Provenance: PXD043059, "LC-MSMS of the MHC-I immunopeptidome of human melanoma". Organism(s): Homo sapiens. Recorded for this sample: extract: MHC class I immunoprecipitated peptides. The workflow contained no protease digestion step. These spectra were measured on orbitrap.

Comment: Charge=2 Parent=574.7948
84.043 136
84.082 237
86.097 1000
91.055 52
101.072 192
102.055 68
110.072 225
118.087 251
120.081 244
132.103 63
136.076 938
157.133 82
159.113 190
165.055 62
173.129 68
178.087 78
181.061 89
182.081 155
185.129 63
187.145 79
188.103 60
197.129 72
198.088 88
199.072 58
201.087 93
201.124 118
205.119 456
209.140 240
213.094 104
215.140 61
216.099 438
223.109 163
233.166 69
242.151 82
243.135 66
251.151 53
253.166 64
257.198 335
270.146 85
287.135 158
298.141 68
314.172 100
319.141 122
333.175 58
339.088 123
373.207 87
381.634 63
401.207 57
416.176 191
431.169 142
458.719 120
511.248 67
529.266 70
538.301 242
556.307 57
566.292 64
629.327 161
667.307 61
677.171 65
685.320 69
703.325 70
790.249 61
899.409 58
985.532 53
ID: SQAEISSLQSV, 99%
PTMs: none; Monoisotopic mass: 1147.5721 Da; Share of listed intensity explained: 38%; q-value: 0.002
Fragment annotation: y1+ = 118.087, y2+ = 205.119, y3+ = 333.175, b2+ = 216.099, b3+ = 287.135, b4+ = 416.176, b5+ = 529.266, b7+ = 703.325, b2-H2O+ = 198.088, b2-NH3+ = 199.072, b5-H2O+ = 511.248, b7-H2O+ = 685.320, a2+ = 188.103, int AEI = 314.172, immonium E-H2O = 84.043, immonium L/I = 86.097, immonium Q = 101.072, immonium E = 102.055